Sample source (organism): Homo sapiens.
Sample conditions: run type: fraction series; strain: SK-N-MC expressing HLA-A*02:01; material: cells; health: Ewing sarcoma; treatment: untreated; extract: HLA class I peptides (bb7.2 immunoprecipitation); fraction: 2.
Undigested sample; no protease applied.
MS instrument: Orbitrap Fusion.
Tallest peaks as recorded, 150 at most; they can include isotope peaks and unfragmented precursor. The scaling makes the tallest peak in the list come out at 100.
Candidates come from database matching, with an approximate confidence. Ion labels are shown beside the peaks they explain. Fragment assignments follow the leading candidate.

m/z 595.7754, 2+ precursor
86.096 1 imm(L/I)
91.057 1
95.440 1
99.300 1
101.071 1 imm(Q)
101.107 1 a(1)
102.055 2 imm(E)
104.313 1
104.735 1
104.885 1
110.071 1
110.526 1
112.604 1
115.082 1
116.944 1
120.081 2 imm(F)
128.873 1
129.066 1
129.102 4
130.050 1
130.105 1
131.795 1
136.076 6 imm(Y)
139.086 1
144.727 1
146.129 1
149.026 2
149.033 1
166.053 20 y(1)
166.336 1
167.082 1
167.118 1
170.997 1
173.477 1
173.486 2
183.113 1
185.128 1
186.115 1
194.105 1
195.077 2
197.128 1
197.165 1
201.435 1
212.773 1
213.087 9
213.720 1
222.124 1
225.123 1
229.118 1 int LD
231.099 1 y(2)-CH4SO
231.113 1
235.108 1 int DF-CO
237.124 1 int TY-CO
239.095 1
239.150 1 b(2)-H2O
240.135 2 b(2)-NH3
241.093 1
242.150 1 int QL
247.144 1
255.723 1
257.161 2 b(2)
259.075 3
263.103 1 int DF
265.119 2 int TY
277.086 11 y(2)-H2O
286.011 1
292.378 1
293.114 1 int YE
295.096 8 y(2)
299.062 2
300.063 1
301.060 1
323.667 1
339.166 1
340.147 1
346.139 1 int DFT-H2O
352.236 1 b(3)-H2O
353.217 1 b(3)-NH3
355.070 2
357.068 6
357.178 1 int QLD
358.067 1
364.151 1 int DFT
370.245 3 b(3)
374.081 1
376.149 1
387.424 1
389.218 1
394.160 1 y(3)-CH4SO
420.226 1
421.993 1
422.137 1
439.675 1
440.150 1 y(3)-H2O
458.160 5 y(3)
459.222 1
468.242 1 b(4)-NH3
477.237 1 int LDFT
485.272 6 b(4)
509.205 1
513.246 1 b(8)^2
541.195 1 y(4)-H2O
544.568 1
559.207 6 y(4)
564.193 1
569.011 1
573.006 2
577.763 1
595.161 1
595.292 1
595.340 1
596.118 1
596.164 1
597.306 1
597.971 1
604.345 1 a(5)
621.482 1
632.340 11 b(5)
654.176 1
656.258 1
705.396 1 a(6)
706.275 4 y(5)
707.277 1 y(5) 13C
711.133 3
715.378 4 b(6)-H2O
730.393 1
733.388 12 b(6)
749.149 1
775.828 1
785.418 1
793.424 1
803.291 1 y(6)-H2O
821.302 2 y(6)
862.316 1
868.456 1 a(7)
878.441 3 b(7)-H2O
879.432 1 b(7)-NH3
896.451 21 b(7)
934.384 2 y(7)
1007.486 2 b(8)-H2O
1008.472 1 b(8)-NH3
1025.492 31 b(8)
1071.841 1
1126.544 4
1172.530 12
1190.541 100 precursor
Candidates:
1. KQLDFTYEM[Oxidation] - 0.99
Modifications: oxidation on M9
Formula: C53H79N11O18S
Theoretical neutral mass: 1189.5325 Da
Mass error: +3.1 ppm
Share of listed intensity explained: 75%
Cleavages seen: 7 of 8
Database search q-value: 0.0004
Organism: Homo sapiens
Order not shown by the fragments: K1-Q2